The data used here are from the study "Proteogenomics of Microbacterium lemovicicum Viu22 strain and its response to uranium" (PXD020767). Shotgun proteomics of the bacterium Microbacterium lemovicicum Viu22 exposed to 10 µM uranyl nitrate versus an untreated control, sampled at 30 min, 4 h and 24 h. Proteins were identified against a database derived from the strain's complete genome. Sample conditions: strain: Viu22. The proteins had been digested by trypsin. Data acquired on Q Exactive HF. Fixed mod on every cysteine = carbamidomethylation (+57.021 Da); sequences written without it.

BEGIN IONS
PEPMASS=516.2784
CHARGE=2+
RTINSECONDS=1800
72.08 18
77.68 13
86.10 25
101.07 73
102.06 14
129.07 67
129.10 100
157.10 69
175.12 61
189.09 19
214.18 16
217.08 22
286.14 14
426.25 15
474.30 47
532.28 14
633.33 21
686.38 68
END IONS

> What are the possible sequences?
1) GVEITTGAQR, confident

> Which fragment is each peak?
175.12 (y1+), 532.28 (y5+), 633.33 (y6+), 157.10 (b2+), 286.14 (b3+), 129.10 (a2+), 129.07 (internal GA), 72.08 (Imm-V), 86.10 (Imm-L/I), 101.07 (Imm-Q), 102.06 (Imm-E)

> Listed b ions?
b2 and b3.

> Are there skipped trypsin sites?
None present.